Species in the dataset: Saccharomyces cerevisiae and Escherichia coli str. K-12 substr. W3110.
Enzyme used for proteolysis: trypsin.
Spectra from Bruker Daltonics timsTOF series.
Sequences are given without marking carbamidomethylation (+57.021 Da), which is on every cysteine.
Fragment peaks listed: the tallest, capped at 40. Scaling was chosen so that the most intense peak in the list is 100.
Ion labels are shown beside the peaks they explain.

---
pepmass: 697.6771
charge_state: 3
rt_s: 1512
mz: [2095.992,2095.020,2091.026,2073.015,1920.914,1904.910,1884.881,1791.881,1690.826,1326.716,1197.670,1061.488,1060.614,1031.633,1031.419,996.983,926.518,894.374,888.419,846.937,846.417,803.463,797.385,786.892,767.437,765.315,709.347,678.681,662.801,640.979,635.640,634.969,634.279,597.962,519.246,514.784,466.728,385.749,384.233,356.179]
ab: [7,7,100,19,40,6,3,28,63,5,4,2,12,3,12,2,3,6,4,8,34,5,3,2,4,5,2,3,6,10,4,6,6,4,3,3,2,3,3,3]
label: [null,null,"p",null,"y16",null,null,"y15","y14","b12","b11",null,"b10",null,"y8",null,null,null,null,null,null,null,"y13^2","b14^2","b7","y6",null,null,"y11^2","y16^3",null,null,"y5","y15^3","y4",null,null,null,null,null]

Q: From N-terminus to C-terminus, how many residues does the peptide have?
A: Number of residues: 18.

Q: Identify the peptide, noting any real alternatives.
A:
#1 GLETPLRPPVHEMDNETR (0.99)